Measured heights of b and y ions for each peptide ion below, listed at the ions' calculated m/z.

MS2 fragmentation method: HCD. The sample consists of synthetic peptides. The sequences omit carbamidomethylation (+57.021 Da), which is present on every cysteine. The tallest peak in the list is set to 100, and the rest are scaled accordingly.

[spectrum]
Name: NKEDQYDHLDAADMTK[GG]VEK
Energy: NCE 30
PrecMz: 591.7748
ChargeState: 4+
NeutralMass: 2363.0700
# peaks
pic 147.113 / 40 <y1+>
pic 243.145 / 21 <b2+>
pic 276.155 / 24 <y2+>
pic 359.708 / 10 <y5++>
pic 372.188 / 14 <b3+>
pic 375.224 / 38 <y3+>
pic 425.229 / 7 <y6++>
pic 487.215 / 11 <b4+>
pic 515.715 / 23 <b8++>
pic 572.257 / 6 <b9++>
pic 617.362 / 56 <y4+>
pic 629.770 / 64 <b10++>
pic 665.289 / 46 <b11++>
pic 700.807 / 25 <b12++>
pic 718.409 / 71 <y5+>
pic 758.321 / 100 <b13++>
pic 778.337 / 5 <b6+>
pic 849.450 / 17 <y6+>
pic 874.365 / 12 <b15++>
pic 893.364 / 11 <b7+>
pic 964.477 / 9 <y7+>
pic 1030.422 / 6 <b8+>

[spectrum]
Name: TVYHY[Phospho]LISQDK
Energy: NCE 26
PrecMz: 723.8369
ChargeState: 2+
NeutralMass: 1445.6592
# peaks
pic 147.113 / 8 <y1+>
pic 201.123 / 10 <b2+>
pic 262.140 / 12 <y2+>
pic 364.187 / 2 <b3+>
pic 390.198 / 4 <y3+>
pic 477.230 / 22 <y4+>
pic 501.246 / 7 <b4+>
pic 542.247 / 32 <y8++>
pic 590.314 / 5 <y5+>
pic 623.779 / 100 <y9++>
pic 673.313 / 7 <y10++>
pic 703.398 / 6 <y6+>
pic 744.275 / 8 <b5+>
pic 857.359 / 13 <b6+>
pic 946.428 / 19 <y7+>
pic 970.443 / 22 <b7+>
pic 1057.475 / 5 <b8+>
pic 1083.487 / 12 <y8+>
pic 1185.534 / 4 <b9+>
pic 1246.550 / 13 <y9+>
pic 1300.561 / 10 <b10+>

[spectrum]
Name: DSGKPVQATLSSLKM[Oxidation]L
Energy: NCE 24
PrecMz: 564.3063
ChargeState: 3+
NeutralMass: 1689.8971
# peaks
pic 132.102 / 35 <y1+>
pic 203.066 / 12 <b2+>
pic 279.137 / 18 <y2+>
pic 356.685 / 24 <b7++>
pic 392.203 / 29 <b8++>
pic 407.232 / 18 <y3+>
pic 442.727 / 35 <b9++>
pic 499.269 / 24 <b10++>
pic 520.316 / 18 <y4+>
pic 542.785 / 12 <b11++>
pic 584.304 / 6 <b6+>
pic 607.348 / 35 <y5+>
pic 694.380 / 100 <y6+>
pic 706.891 / 6 <b14++>
pic 712.362 / 12 <b7+>
pic 744.926 / 6 <y14++>
pic 780.409 / 29 <b15++>
pic 783.400 / 24 <b8+>
pic 807.464 / 29 <y7+>
pic 884.447 / 24 <b9+>
pic 908.512 / 12 <y8+>
pic 979.549 / 6 <y9+>
pic 997.531 / 6 <b10+>

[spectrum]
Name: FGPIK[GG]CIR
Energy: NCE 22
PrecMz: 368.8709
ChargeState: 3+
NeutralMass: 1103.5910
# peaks
pic 175.119 / 14 <y1+>
pic 205.097 / 22 <b2+>
pic 224.620 / 1 <y3++>
pic 288.203 / 11 <y2+>
pic 302.150 / 6 <b3+>
pic 345.689 / 29 <y4++>
pic 402.231 / 6 <y5++>
pic 415.234 / 6 <b4+>
pic 448.234 / 36 <y3+>
pic 450.758 / 100 <y6++>
pic 479.269 / 54 <y7++>
pic 690.372 / 15 <y4+>
pic 803.456 / 4 <y5+>
pic 817.403 / 1 <b6+>

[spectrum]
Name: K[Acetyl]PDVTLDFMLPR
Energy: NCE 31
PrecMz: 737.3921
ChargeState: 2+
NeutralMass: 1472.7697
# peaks
pic 175.119 / 5 <y1+>
pic 268.166 / 27 <b2+>
pic 272.172 / 28 <y2+>
pic 383.193 / 36 <b3+>
pic 385.256 / 5 <y3+>
pic 479.748 / 7 <b8++>
pic 482.261 / 29 <b4+>
pic 652.339 / 32 <y11++>
pic 663.365 / 41 <y5+>
pic 778.392 / 40 <y6+>
pic 811.420 / 5 <b7+>
pic 891.476 / 40 <y7+>
pic 992.523 / 100 <y8+>
pic 1091.592 / 33 <y9+>
pic 1206.619 / 61 <y10+>
pic 1303.672 / 75 <y11+>

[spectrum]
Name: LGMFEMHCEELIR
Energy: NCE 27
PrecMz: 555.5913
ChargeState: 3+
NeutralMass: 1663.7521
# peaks
pic 171.113 / 11 <b2+>
pic 175.119 / 5 <y1+>
pic 288.203 / 1 <y2+>
pic 302.153 / 3 <b3+>
pic 401.287 / 2 <y3+>
pic 478.735 / 8 <y7++>
pic 530.330 / 1 <y4+>
pic 544.255 / 12 <y8++>
pic 608.776 / 12 <y9++>
pic 659.372 / 3 <y5+>
pic 682.310 / 54 <y10++>
pic 747.831 / 35 <y11++>
pic 776.341 / 100 <y12++>
pic 819.403 / 8 <y6+>
pic 956.462 / 8 <y7+>
pic 1087.502 / 3 <y8+>

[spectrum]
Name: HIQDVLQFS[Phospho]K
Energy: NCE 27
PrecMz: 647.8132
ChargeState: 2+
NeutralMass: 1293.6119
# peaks
pic 147.113 / 9 <y1+>
pic 251.150 / 100 <b2+>
pic 314.111 / 7 <y2+>
pic 353.698 / 3 <b6++>
pic 379.209 / 7 <b3+>
pic 461.180 / 4 <y3+>
pic 491.261 / 8 <b8++>
pic 494.236 / 16 <b4+>
pic 579.284 / 2 <y9++>
pic 589.238 / 3 <y4+>
pic 593.304 / 19 <b5+>
pic 702.322 / 7 <y5+>
pic 706.388 / 22 <b6+>
pic 801.391 / 8 <y6+>
pic 834.447 / 26 <b7+>
pic 916.418 / 9 <y7+>
pic 981.515 / 8 <b8+>
pic 1044.476 / 10 <y8+>
pic 1157.560 / 11 <y9+>

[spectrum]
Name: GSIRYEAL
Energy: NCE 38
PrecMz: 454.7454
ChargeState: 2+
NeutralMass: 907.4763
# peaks
pic 132.102 / 80 <y1+>
pic 145.061 / 6 <b2+>
pic 203.139 / 20 <y2+>
pic 207.627 / 2 <b4++>
pic 258.145 / 2 <b3+>
pic 414.246 / 47 <b4+>
pic 577.309 / 15 <b5+>
pic 651.346 / 14 <y5+>
pic 706.352 / 100 <b6+>
pic 764.430 / 11 <y6+>
pic 777.389 / 20 <b7+>

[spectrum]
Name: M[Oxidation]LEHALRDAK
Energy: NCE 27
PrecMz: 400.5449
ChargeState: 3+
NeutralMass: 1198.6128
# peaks
pic 147.113 / 25 <y1+>
pic 218.150 / 100 <y2+>
pic 261.127 / 12 <b2+>
pic 333.177 / 2 <y3+>
pic 337.203 / 8 <y6++>
pic 390.169 / 8 <b3+>
pic 405.733 / 54 <y7++>
pic 434.229 / 2 <b7++>
pic 470.254 / 62 <y8++>
pic 489.278 / 4 <y4+>
pic 491.742 / 54 <b8++>
pic 526.796 / 38 <y9++>
pic 602.362 / 12 <y5+>
pic 673.399 / 21 <y6+>
pic 810.458 / 4 <y7+>

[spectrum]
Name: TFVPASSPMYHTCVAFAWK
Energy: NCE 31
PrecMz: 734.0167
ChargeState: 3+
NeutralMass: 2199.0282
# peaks
pic 147.113 / 9 <y1+>
pic 249.123 / 100 <b2+>
pic 333.192 / 17 <y2+>
pic 348.192 / 10 <b3+>
pic 404.229 / 9 <y3+>
pic 551.298 / 6 <y4+>
pic 560.274 / 3 <y9++>
pic 622.335 / 6 <y5+>
pic 641.805 / 3 <y10++>
pic 707.326 / 2 <y11++>
pic 721.403 / 2 <y6+>
pic 755.852 / 18 <y12++>
pic 799.368 / 9 <y13++>
pic 842.884 / 17 <y14++>
pic 878.403 / 12 <y15++>
pic 881.434 / 5 <y7+>
pic 918.439 / 7 <b9+>
pic 926.929 / 37 <y16++>
pic 976.463 / 4 <y17++>
pic 982.482 / 9 <y8+>
pic 1119.540 / 9 <y9+>
pic 1282.604 / 4 <y10+>
pic 1510.697 / 5 <y12+>